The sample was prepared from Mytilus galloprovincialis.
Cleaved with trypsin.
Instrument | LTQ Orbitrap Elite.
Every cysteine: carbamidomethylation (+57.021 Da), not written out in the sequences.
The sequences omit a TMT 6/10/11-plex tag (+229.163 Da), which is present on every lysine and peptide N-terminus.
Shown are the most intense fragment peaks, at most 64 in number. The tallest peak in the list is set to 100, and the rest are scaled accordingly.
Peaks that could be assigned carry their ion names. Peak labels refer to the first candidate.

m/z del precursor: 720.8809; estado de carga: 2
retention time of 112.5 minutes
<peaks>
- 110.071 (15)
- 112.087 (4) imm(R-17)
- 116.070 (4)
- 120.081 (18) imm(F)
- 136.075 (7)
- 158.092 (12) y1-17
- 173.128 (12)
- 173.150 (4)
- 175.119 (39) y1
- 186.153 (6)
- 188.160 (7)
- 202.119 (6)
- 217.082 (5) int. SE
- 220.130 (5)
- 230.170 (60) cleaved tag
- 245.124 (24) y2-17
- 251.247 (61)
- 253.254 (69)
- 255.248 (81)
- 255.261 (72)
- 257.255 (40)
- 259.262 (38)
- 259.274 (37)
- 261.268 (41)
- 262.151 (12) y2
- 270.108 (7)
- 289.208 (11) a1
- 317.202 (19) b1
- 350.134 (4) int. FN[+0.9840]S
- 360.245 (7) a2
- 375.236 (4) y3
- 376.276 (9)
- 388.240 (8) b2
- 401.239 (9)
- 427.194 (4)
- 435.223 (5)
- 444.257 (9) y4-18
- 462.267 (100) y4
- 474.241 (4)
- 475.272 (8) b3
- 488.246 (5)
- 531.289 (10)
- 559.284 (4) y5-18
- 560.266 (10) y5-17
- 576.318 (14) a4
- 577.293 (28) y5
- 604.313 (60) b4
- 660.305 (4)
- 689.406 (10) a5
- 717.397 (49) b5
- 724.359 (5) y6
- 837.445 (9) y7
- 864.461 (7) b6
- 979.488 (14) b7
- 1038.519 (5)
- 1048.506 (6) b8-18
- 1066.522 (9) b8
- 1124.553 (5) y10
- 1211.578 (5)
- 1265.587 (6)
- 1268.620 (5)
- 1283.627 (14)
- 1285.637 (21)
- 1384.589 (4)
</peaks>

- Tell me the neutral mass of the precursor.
  Using (m/z − 1.00728) × 2, the mass is 1439.747 Da.

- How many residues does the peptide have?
  Peptide length = 11 residues.

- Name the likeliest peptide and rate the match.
  * SASEIFN[+0.9840]SISR, 99%

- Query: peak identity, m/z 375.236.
  m/z 375.236, ion y3, the last 3 residues (ISR), charge 1+.

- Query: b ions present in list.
  b1, b2, b3, b4, b5, b6, b7 and b8.

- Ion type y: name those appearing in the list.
  y1, y2, y3, y4, y5, y6, y7 and y10.